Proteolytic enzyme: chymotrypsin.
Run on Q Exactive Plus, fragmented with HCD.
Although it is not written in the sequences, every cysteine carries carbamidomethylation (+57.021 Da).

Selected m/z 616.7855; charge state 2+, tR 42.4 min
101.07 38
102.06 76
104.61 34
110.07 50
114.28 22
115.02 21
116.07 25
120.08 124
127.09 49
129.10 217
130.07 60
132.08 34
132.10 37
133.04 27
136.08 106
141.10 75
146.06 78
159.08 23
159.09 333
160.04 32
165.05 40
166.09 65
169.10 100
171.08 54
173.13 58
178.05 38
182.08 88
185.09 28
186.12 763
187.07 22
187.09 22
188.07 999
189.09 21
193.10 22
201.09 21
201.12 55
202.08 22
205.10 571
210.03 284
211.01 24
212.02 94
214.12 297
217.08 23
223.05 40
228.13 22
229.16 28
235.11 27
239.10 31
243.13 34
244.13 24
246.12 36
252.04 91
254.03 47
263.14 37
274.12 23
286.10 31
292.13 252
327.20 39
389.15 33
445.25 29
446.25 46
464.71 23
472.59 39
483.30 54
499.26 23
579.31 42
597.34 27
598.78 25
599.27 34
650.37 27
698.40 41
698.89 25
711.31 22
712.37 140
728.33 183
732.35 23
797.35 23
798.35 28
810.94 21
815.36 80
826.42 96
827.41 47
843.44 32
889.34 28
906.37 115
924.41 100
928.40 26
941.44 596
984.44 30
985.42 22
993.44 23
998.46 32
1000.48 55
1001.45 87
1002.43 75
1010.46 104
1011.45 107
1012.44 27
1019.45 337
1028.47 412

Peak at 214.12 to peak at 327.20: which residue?
That is a gap of 113.08, so it matches leucine or isoleucine (L/I) (residue mass 113.08).

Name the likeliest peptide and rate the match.
NVIRNDNDSW
Chance of being right: 0.99

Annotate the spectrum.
{"imm W": 159.09, "a2": 186.12, "y1-H2O": 187.09, "y1": 205.10, "b2": 214.12, "y2-H2O": 274.12, "y2": 292.13, "b3": 327.20, "y3-H2O": 389.15, "b4": 483.30, "int. IRND": 499.26, "b5": 597.34, "b6": 712.37, "b7": 826.42, "y7-NH3": 889.34, "y7": 906.37, "b8-NH3": 924.41, "b8": 941.44, "a9": 1000.48, "y8-H2O": 1001.45, "y8-NH3": 1002.43, "b9-H2O": 1010.46, "b9-NH3": 1011.45, "y8": 1019.45, "b9": 1028.47}